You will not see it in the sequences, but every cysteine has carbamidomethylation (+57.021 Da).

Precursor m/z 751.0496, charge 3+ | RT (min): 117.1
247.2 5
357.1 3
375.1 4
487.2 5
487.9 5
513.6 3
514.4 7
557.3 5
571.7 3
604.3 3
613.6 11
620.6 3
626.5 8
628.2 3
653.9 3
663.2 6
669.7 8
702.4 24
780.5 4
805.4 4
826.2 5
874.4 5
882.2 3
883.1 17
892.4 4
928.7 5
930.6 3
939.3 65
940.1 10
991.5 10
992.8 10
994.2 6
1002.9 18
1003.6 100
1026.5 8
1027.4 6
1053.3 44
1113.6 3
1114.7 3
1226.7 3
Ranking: {"[+42.0106]-SGYDRALSVFSPDGRLLQVE": "99%"}
Error: -0.5 ppm
Explained intensity: 36%
Taxon: Schizosaccharomyces pombe
Neutral mass: 2250.127 Da
Assignments: b17 2+ (939.3) | b18 2+ (1002.9) | b11 2+ (613.6) | b9 (991.5) | y9 (1026.5) | y9 13C (1027.4) | y10 2+ (557.3) | y2 (247.2) | b8-H2O (874.4) | b15 2+ (826.2) | y14 2+ (780.5) | y3 (375.1) | b8 (892.4) | b7 (805.4) | y3-H2O (357.1) | y10 (1113.6)

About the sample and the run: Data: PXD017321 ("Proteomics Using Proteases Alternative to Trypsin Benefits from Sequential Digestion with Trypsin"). Sample origin: Schizosaccharomyces pombe OY26. Recorded for this sample: strain: oy26; material: whole cell lysate; extract: in-gel digest with GluC. Proteins were digested with Glu-C. Measured on LTQ Orbitrap Elite (CID). Fragment tolerance: 0.5 m/z.